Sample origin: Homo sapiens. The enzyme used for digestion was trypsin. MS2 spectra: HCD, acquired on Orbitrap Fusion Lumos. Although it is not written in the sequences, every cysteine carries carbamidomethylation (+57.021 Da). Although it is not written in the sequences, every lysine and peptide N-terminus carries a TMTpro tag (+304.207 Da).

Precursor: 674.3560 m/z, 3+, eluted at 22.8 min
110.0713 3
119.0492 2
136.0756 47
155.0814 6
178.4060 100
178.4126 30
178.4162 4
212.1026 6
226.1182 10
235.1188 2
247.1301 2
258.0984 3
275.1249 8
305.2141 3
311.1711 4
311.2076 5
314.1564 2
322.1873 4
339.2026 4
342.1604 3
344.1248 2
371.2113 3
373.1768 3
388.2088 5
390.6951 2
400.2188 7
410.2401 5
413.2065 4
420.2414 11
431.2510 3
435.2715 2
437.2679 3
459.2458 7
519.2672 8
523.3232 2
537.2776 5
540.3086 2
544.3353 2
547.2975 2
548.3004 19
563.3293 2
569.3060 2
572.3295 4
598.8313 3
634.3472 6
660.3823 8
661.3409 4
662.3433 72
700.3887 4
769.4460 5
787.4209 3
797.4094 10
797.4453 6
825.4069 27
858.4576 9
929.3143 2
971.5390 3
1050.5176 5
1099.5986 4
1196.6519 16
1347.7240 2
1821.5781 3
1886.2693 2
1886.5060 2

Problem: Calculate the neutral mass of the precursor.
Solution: Evaluating 3 × (m/z − 1.00728) gives 2020.046 Da.

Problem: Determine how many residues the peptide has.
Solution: The peptide has 16 residues.

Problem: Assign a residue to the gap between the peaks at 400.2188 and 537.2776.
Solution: The spacing of 137.0588 matches histidine (H), whose residue mass is 137.0589.

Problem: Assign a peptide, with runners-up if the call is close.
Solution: DQNYPGAIAIHHPNVA
Match probability: 99%

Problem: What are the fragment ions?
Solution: 662.3433 b3, 136.0756 immonium Y, 825.4069 b4, 548.3004 b2, 1196.6519 y12, 420.2414 b1, 226.1182 PGA internal, 797.4094 a4, 858.4576 y8, 275.1249 HH internal, 400.2188 y4, 459.2458 AIHH internal, 155.0814 PG internal, 634.3472 a3, 212.1026 PN internal, 537.2776 y5, 1050.5176 b7, 410.2401 PGAIA internal, 388.2088 IHH internal, 322.1873 AIH internal, 1099.5986 y11, 311.1711 PNV internal, 339.2026 PGAI internal, 110.0713 immonium H, 305.2141 whole tag, 787.4209 y7, 971.5390 y9, 598.8313 y12^2+, 235.1188 HP internal, 247.1301 HH-28 internal, 523.3232 PGAIAI internal, 435.2715 IAIH internal, 1347.7240 b10